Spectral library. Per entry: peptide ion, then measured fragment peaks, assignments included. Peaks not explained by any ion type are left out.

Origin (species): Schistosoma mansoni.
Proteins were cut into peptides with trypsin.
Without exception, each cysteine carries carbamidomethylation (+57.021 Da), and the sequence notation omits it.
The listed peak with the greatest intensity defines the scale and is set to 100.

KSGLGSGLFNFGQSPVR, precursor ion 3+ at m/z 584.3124
169.134 <3> "int(PV-CO)";
175.119 <18> "y1+";
197.128 <2> "int(PV)";
234.124 <6> "int(FN-CO)";
262.118 <12> "int(FN)";
354.215 <7> "y3-NH3+";
371.240 <19> "y3+";
440.259 <2> "y4-H2O+";
458.272 <37> "y4+";
569.306 <9> "b7-H2O+";
586.332 <18> "y5+";
643.352 <100> "y6+";
672.403 <8> "a8+";
682.389 <4> "b8-H2O+";
700.399 <38> "b8+";
790.420 <42> "y7+";
847.469 <11> "b9+";
887.440 <11> "y8-NH3+";
904.464 <32> "y8+";
961.507 <18> "b10+";
1034.513 <5> "y9-NH3+"
Confidence: very strong

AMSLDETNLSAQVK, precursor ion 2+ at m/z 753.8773
104.053 <6> "imm(M)";
129.102 <17> "y1-H2O+";
130.086 <9> "y1-NH3+";
147.113 <15> "y1+";
173.128 <42> "int(SL-CO)";
175.090 <53> "a2+";
201.124 <16> "int(SL)";
203.085 <43> "b2+";
216.098 <5> "int(TN)";
228.134 <10> "int(NL)";
229.118 <4> "int(LD)";
245.077 <7> "int(DE)";
246.182 <13> "y2+";
272.106 <35> "b3-H2O+";
287.136 <6> "int(SAQ)";
290.117 <34> "b3+";
316.150 <15> "int(SLD)";
356.231 <9> "y3-H2O+";
357.216 <5> "y3-NH3+";
374.240 <12> "y3+";
385.191 <4> "b4-H2O+";
445.277 <19> "y4+";
532.310 <49> "y5+";
645.392 <20> "y6+";
759.436 <28> "y7+";
860.484 <48> "y8+";
971.515 <4> "y9-H2O+";
989.526 <33> "y9+";
1086.538 <12> "y10-H2O+";
1104.552 <100> "y10+";
1217.635 <13> "y11+";
1304.667 <38> "y12+"
Confidence: very strong